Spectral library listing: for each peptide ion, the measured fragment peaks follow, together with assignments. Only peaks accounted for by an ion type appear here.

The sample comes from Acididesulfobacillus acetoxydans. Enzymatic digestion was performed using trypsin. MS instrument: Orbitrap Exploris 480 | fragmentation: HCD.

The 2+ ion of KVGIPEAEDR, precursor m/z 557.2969
101.108 4 [a1+]
175.120 21 [y1+]
200.176 4 [a2+]
210.160 4 [b2-H2O+]
228.171 5 [b2+]
290.147 6 [y2+]
370.285 21 [a4+]
398.278 9 [b4+]
490.226 8 [y4+]
716.325 100 [y6+]
886.432 51 [y8+]
985.501 22 [y9+]
Estimated probability: 0.90